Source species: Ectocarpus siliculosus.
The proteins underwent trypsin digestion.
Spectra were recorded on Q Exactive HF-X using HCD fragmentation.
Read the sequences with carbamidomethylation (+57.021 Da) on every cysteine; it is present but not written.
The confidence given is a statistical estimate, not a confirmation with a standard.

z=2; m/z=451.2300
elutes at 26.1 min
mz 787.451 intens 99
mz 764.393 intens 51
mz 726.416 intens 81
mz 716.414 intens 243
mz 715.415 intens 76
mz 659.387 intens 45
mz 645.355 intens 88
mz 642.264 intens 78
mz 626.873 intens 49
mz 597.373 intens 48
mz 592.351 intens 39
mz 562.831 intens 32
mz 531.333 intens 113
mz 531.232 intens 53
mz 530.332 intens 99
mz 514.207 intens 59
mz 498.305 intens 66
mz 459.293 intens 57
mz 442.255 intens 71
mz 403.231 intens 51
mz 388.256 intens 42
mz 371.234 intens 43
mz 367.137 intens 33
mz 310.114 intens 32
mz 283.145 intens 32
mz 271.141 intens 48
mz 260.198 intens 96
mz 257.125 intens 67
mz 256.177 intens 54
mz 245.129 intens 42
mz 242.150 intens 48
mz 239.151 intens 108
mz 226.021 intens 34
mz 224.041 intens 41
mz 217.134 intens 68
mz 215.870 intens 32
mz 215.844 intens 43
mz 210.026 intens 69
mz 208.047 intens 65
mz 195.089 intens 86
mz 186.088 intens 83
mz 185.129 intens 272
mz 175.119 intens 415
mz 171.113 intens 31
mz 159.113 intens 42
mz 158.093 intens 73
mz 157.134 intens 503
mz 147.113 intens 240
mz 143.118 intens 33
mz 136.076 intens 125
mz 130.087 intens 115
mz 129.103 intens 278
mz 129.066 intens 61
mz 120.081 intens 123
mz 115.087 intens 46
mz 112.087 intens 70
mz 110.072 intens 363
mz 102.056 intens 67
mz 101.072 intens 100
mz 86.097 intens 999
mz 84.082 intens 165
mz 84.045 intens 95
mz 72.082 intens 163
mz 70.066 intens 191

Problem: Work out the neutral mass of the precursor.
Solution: 900.445 Da [(m/z − 1.00728) × 2].

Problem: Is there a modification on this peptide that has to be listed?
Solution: Yes, modified as follows: deamidation on N3.

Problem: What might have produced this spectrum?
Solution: HGN(deam)GFQIK
Posterior probability: 0.99

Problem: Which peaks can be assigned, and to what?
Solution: 84.045 -> imm(Q-NH3), 84.082 -> imm(K-NH3), 86.097 -> imm(L/I), 101.072 -> imm(Q), 110.072 -> imm(H), 120.081 -> imm(F), 129.103 -> y1-H2O, 130.087 -> y1-NH3, 147.113 -> y1, 195.089 -> b2, 260.198 -> y2, 310.114 -> b3, 367.137 -> b4, 371.234 -> y3-NH3, 388.256 -> y3, 514.207 -> b5, 592.351 -> y5, 642.264 -> b6, 764.393 -> y7

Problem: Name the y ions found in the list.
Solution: y1, y2, y3, y5 and y7.

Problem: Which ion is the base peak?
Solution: That peak, m/z 86.097, is imm(L/I): the immonium ion of leucine or isoleucine.